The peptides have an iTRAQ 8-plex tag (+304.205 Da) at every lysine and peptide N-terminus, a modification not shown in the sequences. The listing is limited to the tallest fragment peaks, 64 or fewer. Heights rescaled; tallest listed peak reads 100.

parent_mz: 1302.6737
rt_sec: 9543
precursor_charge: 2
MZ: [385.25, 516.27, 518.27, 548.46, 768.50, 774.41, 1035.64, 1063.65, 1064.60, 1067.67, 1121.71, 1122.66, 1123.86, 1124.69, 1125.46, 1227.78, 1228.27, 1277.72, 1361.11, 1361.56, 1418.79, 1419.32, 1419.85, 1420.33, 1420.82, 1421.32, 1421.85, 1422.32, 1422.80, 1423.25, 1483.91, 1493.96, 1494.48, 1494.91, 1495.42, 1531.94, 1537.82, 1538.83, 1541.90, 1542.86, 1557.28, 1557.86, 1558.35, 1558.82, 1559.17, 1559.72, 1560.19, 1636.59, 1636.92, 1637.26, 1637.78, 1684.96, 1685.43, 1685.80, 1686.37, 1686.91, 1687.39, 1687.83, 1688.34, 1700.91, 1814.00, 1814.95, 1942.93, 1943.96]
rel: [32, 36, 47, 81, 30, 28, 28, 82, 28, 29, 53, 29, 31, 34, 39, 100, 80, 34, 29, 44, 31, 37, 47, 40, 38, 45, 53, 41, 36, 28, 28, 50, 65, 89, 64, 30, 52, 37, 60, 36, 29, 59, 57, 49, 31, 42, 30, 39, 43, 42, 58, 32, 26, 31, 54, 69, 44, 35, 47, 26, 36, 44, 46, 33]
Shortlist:
  GITWGEDTLMEYLENPK [very high]
Chemical formula: C103[13C]14H182N26[15N]2O36S
Theoretical neutral mass: 2603.3403 Da
Error: -2.8 ppm
Cleavages seen: 6 of 16
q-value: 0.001
Residues the ladder does not order: G1-D7, T8-L9, M10-E11, N15-K17
Ion assignments: 548.46 -> y2 or a3, 774.41 -> y4-NH3, 1035.64 -> a7, 1063.65 -> b7, 1064.60 -> b7 M+1, 1067.67 -> y6, 1277.72 -> b9, 1537.82 -> b11, 1538.83 -> b11 M+1, 1541.90 -> y10, 1542.86 -> y10 M+1, 1700.91 -> b12, 1814.00 -> b13, 1814.95 -> b13 M+1, 1942.93 -> b14, 1943.96 -> b14 M+1

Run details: This sample is of Rattus norvegicus origin. Experimental condition: strain: Sprague Dawley; material: primary neonatal cardiomyocytes; treatment: anti-Flag immunoprecipitation; medium: DMEM/F12 with 10% fetal bovine serum; mixed conditions: 3 Flag-MEF2A transfected and 3 non-transfected control IPs. Proteins were subjected to digestion with trypsin. The measurements used Orbitrap Fusion as the mass spectrometer and CID for fragmentation. Fragments were measured at unit resolution, so match them within 0.5 m/z.